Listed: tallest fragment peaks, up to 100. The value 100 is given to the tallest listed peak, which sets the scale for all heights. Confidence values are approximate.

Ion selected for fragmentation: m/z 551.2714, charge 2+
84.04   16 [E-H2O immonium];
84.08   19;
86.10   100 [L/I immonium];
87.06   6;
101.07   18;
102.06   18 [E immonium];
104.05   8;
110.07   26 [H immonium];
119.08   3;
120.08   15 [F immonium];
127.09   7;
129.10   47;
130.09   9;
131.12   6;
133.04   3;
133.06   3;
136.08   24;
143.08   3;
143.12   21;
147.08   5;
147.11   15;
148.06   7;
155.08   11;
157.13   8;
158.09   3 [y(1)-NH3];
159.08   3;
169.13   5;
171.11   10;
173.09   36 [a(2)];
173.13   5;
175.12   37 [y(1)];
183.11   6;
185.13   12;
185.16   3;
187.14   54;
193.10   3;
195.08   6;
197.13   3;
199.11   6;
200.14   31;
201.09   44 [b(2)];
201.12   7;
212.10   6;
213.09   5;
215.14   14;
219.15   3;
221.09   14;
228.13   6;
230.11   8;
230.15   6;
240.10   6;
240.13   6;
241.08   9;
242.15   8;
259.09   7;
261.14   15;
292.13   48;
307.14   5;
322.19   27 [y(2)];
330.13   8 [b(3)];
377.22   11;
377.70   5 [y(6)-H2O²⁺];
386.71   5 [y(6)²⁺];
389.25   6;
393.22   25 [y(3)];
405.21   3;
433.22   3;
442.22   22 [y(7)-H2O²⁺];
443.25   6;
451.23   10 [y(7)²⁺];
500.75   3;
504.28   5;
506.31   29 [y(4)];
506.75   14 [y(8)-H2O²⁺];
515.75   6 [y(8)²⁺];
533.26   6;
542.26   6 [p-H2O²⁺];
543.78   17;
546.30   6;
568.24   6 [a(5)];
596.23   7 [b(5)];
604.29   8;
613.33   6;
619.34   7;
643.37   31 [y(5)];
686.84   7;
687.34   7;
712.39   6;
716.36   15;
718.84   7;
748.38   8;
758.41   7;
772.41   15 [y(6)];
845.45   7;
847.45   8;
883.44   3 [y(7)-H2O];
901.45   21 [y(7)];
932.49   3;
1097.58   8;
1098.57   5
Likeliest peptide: AEEEHLAFR
Conf.: 0.99
PTMs: none; Monoisotopic mass: 1100.5251 Da; Precursor mass error: +2.9 ppm; Cleavages seen: 8 of 8; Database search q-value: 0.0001; Protein match: Spindle pole protein (GL50803_0021444, A8BED1); Position in protein: 79-87; Organism: Giardia intestinalis; Measured neutral mass: 1100.528 Da

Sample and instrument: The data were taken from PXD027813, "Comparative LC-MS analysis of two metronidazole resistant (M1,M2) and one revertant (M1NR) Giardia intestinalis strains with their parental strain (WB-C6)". The biological source of the sample is Giardia lamblia ATCC 50803. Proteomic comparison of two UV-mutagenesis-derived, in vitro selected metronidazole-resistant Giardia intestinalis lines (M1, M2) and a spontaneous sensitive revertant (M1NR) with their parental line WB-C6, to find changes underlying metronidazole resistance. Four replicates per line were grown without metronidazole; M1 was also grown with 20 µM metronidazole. Conditions of this sample: material: trophozoite cells; medium: TYI-S-33; strain: WB-C6; genotype: parental, metronidazole sensitive. Proteolytic enzyme: trypsin. Mass spectrometer: Q Exactive Plus. Fragmentation method: HCD.